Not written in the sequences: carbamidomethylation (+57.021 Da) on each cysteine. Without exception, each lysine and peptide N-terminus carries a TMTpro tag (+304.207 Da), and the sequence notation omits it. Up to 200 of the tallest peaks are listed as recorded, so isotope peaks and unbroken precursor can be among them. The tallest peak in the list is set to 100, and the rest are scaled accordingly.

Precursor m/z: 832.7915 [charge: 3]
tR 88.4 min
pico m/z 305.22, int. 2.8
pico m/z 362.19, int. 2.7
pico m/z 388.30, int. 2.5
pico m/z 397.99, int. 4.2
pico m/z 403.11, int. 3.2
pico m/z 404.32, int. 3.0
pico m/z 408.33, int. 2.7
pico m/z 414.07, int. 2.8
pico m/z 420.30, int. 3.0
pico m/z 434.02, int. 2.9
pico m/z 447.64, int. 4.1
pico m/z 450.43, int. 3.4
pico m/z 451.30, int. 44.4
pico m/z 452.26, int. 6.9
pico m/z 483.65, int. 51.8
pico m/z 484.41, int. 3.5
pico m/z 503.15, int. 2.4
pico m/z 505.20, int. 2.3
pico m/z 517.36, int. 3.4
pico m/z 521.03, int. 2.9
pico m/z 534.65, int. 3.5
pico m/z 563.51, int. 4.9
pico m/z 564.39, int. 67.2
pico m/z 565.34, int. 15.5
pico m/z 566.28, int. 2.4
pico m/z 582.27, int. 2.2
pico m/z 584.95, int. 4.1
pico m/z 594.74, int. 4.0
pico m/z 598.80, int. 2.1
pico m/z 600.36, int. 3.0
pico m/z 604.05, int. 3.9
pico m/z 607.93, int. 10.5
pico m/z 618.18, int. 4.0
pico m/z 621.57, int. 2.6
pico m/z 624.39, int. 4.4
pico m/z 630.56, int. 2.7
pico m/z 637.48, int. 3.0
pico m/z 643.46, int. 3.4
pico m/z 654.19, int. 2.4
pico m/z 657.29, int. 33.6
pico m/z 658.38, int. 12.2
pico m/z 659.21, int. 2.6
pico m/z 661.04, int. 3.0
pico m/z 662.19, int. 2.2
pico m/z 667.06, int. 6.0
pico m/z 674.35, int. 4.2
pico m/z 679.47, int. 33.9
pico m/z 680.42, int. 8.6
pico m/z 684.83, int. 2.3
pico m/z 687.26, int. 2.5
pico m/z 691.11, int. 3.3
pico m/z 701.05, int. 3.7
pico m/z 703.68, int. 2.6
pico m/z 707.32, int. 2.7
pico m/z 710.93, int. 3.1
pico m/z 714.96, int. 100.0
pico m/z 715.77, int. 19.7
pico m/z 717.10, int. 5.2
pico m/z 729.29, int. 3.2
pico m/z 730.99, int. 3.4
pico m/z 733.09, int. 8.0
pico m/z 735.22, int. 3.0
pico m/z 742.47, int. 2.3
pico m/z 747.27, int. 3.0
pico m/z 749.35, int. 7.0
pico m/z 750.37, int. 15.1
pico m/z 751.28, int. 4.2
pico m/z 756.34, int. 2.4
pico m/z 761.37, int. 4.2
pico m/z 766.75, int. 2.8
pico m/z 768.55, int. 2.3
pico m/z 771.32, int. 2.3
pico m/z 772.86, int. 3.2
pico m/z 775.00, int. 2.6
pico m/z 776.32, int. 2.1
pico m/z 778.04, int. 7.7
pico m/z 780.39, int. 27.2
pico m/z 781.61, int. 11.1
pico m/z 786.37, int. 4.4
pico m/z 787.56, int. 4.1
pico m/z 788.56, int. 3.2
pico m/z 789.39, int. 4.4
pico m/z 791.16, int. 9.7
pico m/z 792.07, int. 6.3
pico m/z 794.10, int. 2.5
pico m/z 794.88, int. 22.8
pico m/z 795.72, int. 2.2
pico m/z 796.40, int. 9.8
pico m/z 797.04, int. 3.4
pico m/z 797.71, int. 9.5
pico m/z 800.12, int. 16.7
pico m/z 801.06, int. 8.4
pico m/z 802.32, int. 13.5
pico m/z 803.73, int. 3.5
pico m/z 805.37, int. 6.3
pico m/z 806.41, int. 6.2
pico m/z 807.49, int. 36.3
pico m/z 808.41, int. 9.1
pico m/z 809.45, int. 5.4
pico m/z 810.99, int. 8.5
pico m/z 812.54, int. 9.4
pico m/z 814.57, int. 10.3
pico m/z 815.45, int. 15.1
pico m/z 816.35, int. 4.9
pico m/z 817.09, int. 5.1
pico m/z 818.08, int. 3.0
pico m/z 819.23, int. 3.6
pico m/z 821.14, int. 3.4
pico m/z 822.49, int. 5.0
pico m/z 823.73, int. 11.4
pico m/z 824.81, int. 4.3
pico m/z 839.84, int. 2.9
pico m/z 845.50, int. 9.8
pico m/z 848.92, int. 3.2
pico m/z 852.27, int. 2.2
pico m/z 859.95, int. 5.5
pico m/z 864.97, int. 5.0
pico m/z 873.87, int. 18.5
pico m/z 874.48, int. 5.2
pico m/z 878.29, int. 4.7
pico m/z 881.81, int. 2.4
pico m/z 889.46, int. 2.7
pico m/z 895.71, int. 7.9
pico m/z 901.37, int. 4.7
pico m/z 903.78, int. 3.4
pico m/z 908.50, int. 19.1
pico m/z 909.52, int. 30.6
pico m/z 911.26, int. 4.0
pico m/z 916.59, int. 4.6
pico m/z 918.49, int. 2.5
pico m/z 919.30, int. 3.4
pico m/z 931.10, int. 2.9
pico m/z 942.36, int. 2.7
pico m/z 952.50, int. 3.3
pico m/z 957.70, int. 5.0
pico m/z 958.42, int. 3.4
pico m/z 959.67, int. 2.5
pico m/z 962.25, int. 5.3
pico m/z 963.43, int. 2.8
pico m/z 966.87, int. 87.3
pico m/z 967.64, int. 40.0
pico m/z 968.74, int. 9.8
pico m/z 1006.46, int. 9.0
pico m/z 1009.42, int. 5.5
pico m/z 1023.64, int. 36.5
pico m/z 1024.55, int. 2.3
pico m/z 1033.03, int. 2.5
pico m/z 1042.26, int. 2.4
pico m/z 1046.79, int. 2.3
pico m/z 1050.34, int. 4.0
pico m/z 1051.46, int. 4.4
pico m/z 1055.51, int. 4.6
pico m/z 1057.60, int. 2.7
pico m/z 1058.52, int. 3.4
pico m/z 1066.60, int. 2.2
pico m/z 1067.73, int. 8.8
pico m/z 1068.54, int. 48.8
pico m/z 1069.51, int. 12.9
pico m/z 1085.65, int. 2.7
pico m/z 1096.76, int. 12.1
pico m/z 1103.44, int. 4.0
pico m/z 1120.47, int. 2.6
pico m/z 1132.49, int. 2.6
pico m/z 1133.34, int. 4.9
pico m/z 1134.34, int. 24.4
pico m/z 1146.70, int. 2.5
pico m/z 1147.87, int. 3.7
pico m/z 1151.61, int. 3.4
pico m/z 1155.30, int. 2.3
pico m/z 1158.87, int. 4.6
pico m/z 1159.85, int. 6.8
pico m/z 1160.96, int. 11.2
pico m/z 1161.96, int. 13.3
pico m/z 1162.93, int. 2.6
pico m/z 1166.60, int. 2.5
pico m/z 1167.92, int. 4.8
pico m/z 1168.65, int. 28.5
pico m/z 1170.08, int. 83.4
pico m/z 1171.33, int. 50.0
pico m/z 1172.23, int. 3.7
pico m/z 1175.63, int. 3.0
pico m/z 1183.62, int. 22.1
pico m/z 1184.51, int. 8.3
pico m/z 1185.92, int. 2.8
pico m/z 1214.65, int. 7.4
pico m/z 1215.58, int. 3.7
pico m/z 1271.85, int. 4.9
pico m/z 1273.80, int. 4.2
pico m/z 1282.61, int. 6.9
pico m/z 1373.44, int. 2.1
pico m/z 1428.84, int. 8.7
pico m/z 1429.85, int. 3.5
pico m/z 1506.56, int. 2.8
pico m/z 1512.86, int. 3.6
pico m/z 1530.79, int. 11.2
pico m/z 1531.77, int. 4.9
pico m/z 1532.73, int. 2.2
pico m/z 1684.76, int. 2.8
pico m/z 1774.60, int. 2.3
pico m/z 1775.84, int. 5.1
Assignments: 451.30 is y1, 564.39 is y2, 679.47 is y3, 750.37 is y4, 807.49 is y5, 908.50 is y6, 1068.54 is y7, 1183.62 is y8, 1282.61 is y9, 1530.79 is y11, 823.73 is y12^2, 362.19 is b1, 483.65 is b4^2, 1067.73 is b5, 1214.65 is b6, 607.93 is b6^2, 657.29 is b7^2, 1428.84 is b8, 714.96 is b8^2, 794.88 is b9^2, 845.50 is b10^2, 873.87 is b11^2, 909.52 is b12^2, 966.87 is b13^2, 1023.64 is b14^2, 814.57 is y12-H2O^2, 452.26 is y1 M+1, 565.34 is y2 M+1, 680.42 is y3 M+1, 751.28 is y4 M+1, 808.41 is y5 M+1, 1069.51 is y7 M+1, 1184.51 is y8 M+1, 1215.58 is b6 M+1, 1531.77 is y11 M+1
Peptide call: GKGDTFVDCTGADIK
Chance of being right: 0.99
Modified residues: only the fixed ones
Theoretical neutral mass: 2495.3512 Da
Precursor error: +0.6 ppm
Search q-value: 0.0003
Source protein: SHC SH2 domain-binding protein 1 (SHCBP1, Q8NEM2)
Protein positions: 418-432
Taxon: Homo sapiens
Precursor neutral mass: 2495.353 Da
Residues the ladder does not order: K2-G3

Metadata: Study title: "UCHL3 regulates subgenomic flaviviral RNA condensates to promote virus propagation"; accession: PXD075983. Sample source (organism): Homo sapiens. Conditions of this sample: strain: HEK293; material: streptavidin pulldown of cell lysate; extract: biotinylated proteins (BASU proximity labelling, streptavidin enrichment); mixed conditions: ZIKV sfRNA-BoxB or control RNA motif, Zika virus or mock infection. The digesting enzyme was trypsin. The instrument was Q Exactive HF, and the fragmentation method was CID. The fragment scans are low resolution (about ±0.5 m/z).